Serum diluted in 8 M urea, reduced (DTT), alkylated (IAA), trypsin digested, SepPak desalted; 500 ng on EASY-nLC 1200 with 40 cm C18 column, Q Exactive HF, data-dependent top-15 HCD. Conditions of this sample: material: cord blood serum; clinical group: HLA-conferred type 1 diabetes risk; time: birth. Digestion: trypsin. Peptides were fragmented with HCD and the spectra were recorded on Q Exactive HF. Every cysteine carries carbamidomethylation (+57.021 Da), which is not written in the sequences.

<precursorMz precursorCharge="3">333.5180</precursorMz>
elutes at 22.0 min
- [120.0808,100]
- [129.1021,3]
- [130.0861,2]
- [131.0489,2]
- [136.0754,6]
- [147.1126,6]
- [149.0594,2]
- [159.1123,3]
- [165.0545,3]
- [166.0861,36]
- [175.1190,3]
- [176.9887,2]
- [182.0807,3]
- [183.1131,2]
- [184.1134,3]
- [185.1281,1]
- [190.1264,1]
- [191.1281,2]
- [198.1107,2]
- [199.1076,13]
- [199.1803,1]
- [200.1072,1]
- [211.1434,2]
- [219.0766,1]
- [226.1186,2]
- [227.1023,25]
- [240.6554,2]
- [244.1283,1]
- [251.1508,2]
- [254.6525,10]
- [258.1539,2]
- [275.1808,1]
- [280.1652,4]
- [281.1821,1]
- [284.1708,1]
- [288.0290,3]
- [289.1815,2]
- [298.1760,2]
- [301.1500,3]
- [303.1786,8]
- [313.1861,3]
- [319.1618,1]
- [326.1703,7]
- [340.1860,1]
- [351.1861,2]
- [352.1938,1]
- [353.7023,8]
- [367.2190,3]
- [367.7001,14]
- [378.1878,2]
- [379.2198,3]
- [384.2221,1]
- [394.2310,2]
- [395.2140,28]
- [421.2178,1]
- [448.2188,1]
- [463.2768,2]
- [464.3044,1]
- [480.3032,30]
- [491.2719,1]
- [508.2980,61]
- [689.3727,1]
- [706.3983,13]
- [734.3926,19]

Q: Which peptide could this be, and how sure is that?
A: RTHLPEVF, 98%

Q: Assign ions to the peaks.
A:
m/z 120.0808: F immonium
m/z 166.0861: y1
m/z 198.1107: b3++
m/z 199.1076: int PE-CO
m/z 211.1434: int LP
m/z 227.1023: int PE
m/z 251.1508: int HL
m/z 254.6525: b4++
m/z 258.1539: b2
m/z 303.1786: b5++
m/z 326.1703: int PEV
m/z 340.1860: int LPE
m/z 367.2190: a3
m/z 367.7001: b6++
m/z 378.1878: b3-NH3
m/z 395.2140: b3
m/z 480.3032: a4
m/z 491.2719: b4-NH3
m/z 508.2980: b4
m/z 706.3983: a6
m/z 734.3926: b6

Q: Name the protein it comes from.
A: Vitamin D-binding protein (GC, P02774), residues 353 to 360.